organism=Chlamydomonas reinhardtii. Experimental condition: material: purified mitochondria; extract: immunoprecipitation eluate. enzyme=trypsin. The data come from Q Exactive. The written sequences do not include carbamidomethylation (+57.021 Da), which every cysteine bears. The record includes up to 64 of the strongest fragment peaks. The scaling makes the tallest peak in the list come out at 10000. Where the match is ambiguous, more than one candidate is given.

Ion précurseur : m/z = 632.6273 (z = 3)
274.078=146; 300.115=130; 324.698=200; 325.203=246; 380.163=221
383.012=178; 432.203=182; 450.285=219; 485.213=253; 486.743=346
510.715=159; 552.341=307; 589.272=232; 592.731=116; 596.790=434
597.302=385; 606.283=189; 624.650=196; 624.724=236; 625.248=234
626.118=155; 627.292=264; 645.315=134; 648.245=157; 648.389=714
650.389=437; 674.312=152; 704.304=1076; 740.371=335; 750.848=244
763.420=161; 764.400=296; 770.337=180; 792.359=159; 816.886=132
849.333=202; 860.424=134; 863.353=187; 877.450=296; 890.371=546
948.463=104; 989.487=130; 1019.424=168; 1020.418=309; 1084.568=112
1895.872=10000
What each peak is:
324.698  y5++
450.285  y3+
485.213  b4-NH3+
589.272  b5+
596.790  y9++
648.389  y5+
704.304  b6+
763.420  y6+
860.424  y7-NH3+
877.450  y7+
890.371  b7+
989.487  y8-NH3+
1019.424  b8+
1895.872  precursor+
Best match: (-17.03)-QRYASDWENDPTFKR
Certainty: 99%
Formula: C84H118N24O27; Theoretical neutral mass: 1894.8598 Da; Precursor mass error: +0.1 ppm; Explained intensity: 68%; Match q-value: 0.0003; Taxon: Chlamydomonas reinhardtii; Order not fixed by the main ion series: Q1-S5, P11-T12, F13-R15